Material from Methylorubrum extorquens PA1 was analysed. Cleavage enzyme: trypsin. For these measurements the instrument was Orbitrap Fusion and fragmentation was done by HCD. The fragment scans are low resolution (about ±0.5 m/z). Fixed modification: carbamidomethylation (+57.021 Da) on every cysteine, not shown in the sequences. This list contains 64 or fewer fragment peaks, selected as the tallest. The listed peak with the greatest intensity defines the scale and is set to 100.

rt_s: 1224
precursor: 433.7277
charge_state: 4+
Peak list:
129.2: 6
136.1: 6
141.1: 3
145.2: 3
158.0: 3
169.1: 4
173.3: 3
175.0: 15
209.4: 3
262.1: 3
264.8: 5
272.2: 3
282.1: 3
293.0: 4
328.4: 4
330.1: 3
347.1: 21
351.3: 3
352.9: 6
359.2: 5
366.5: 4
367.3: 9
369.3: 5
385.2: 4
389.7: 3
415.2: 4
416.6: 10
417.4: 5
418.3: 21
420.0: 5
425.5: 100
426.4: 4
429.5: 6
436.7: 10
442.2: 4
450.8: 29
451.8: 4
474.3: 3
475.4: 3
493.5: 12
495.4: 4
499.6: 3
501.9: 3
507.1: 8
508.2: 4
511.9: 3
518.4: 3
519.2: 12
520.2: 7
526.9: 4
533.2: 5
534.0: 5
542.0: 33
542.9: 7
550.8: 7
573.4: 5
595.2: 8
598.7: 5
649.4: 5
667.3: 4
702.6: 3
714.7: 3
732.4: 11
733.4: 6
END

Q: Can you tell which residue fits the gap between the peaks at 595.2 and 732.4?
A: Delta = 137.2; match: histidine (H) (residue mass 137.1).

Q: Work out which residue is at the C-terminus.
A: Arginine (R)

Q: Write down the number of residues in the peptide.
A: Length: 16 residues.

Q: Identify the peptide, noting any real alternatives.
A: VSRHDHPAISLTAGDR
Conf.: 99%

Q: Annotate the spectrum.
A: y1 at 175.0; y3 at 347.1; y5 at 519.2; y8++ at 416.6; b5 at 595.2; b6 at 732.4; b8++ at 450.8; b9++ at 507.1; b2-H2O at 169.1; b10-H2O++ at 542.0; y4 or y12+++ at 418.3; b6 isotope at 733.4

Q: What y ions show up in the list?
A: y1, y3, y5 and y8.

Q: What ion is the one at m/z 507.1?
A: m/z 507.1 is due to b9++, that is, the first 9 residues (VSRHDHPAI), charge 2+.

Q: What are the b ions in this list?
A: b5, b6, b8 and b9.